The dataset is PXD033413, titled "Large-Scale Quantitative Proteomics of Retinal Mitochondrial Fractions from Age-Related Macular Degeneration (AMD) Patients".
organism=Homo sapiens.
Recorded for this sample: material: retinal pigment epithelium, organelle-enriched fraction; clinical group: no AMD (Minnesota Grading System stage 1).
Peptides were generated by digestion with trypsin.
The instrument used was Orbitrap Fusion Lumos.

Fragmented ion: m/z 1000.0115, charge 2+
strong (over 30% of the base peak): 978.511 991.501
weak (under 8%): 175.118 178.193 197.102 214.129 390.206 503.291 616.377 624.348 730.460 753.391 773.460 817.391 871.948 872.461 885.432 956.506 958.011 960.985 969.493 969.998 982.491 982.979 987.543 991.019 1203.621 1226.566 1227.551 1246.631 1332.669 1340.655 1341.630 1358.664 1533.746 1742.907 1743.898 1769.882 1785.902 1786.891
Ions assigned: {"175.118": "y1", "197.102": "b2-NH3", "214.129": "b2", "390.206": "y4", "503.291": "y5", "616.377": "y6", "624.348": "b6", "753.391": "b7", "773.460": "y7", "991.019": "prec-H2O++", "991.501": "prec-NH3++", "1226.566": "b11", "1246.631": "y11", "1358.664": "y12-NH3", "1785.902": "y16", "1786.891": "y16 M+1"}
Peptide call: GRPLAEESEQER[Deamidated]LLGGTR 30% or GRPLAEESEQ[Deamidated]ERLLGGTR 5%
The site of the modification is ambiguous.
Measured neutral mass: 1998.008 Da